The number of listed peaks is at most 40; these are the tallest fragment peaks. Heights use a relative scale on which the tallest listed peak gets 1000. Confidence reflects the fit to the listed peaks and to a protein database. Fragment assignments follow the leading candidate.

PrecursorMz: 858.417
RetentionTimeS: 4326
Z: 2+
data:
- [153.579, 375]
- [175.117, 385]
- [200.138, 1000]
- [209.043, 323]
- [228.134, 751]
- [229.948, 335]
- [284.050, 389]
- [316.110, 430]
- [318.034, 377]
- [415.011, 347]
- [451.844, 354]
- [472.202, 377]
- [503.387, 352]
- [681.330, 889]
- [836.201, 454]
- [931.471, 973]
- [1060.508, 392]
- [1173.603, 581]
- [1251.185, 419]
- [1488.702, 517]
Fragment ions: y1 +R (175.117) | y6 (681.330) | y8 +HI (931.471) | y9 +E (1060.508) | y10 +L (1173.603) | y13 +DEA (1488.702) | b2 +NI (228.134) | b4 +DE (472.202) | a2 (200.138) | int(DEA) (316.110)
Best candidate: NIDEALEHIAQYGSR (near certain, 99%)
Chemical formula: C73H114N22O26 | Calculated monoisotopic mass: 1714.8275 Da | Bonds covered: 7 of 14 | Protein: Gamma-glutamyl phosphate reductase (proA, A0A0K2GFW8) | Observed mass: 1714.819 Da

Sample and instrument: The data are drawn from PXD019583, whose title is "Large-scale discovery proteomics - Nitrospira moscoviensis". Taxon: Nitrospira moscoviensis. Experimental condition: run type: fraction series; strain: M-1; genome: NZ_CP011801.1; material: cells; medium: NOB mineral salts medium with nitrite; setting: membrane bioreactor, steady state; extract: soluble protein fraction, high pH reversed-phase fractionated; fraction: high pH fraction 4. The protease here was trypsin. MS/MS acquired on Q Exactive.